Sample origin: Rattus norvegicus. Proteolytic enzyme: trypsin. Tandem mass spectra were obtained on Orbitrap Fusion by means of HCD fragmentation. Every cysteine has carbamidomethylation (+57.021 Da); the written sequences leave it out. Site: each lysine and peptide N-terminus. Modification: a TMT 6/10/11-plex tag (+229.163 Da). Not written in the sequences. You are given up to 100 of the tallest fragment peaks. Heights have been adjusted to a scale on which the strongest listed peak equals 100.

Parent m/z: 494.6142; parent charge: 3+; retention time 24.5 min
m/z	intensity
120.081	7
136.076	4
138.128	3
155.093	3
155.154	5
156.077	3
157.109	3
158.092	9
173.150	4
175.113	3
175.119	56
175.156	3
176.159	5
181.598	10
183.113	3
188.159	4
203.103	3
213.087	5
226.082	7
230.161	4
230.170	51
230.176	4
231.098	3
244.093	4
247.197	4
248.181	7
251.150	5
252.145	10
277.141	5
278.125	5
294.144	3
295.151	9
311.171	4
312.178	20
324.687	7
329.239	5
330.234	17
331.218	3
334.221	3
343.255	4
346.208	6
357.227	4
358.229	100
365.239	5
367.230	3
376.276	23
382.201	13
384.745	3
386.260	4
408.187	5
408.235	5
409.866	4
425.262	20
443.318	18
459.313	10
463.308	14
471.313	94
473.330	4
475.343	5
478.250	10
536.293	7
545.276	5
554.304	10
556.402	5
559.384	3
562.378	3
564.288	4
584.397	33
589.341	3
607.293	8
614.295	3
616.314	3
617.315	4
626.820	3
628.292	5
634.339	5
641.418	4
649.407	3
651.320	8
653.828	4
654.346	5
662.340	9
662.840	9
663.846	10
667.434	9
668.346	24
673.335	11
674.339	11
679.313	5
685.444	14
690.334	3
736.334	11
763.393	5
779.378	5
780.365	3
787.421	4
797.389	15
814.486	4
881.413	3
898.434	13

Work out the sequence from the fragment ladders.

Precursor: m/z 494.6142; charge: 3+; neutral mass: 1480.821 Da.

The y ladder begins at 19.018 (water plus a proton) and is read from the C-terminus:
y1 175.119: +156.101 = R
y2 312.178: +137.059 = H
y3 425.262: +113.084 = L/I
y4 554.304: +129.042 = E
y5 668.346: +114.042 = N
y6 797.389: +129.043 = E
y7 898.434: +101.045 = T
How far from the last y ion to MH+? 583.39 = a gap, not read here

Beginning at a proton (1.007), read the b ions from the N-terminus:
b1 358.229: +357.222 = Q with the terminal +229.16
b2 471.313: +113.084 = L/I
b3 584.397: +113.084 = L/I
b4 685.444: +101.047 = T
b5 814.486: +129.042 = E

Peptide matched to the spectrum: QLLTENELHR, computed mass 1480.820 Da. The mass differences alone cannot distinguish L from I.

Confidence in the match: firm
Annotated peaks:
157.109: y_1-H2O+
158.092: y_1-NH3+
175.119: y_1+
203.103: internal-TE-CO
213.087: internal-TE-H2O
226.082: internal-EN-H2O
230.170: intact tag
231.098: internal-TE
244.093: internal-EN
251.150: internal-LH
295.151: y_2-NH3+
312.178: y_2+
330.234: a_1+
358.229: b_1+
408.235: y_3-NH3+
425.262: y_3+
443.318: a_2+
471.313: b_2+
536.293: y_4-H2O+
554.304: y_4+
556.402: a_3+
584.397: b_3+
651.320: y_5-NH3+
667.434: b_4-H2O+
668.346: y_5+
685.444: b_4+
779.378: y_6-H2O+
780.365: y_6-NH3+
797.389: y_6+
814.486: b_5+
881.413: y_7-NH3+
898.434: y_7+